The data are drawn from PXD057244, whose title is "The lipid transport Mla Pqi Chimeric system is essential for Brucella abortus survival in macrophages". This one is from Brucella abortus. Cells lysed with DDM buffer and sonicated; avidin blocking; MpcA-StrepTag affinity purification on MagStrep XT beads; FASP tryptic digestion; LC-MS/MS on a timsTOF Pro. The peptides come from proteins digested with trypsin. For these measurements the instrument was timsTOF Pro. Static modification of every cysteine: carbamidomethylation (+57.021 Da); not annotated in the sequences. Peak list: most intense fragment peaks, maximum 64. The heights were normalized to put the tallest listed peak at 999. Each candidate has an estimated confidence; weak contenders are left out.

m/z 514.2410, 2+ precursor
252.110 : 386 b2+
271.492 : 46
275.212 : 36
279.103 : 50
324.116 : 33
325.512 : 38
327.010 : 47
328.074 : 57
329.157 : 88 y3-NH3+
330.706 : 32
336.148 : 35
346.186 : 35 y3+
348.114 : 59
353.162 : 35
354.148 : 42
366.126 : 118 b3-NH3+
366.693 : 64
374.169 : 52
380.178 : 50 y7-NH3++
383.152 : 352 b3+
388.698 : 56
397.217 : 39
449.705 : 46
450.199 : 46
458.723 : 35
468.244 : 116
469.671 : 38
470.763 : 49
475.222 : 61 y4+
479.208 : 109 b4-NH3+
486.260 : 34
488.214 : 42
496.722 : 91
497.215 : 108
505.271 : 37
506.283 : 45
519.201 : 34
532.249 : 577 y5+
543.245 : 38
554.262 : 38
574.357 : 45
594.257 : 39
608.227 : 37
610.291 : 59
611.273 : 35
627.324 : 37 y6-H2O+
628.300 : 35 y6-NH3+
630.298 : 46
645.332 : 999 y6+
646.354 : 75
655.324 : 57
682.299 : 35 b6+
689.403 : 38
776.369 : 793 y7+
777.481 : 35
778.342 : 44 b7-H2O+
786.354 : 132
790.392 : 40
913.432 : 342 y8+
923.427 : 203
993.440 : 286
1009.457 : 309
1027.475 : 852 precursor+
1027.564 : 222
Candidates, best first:
1. NHMLGENGR, 99%
Monoisotopic mass: 1026.4665 Da
Precursor mass error: +0.9 ppm
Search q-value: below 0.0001
Organism: Brucella abortus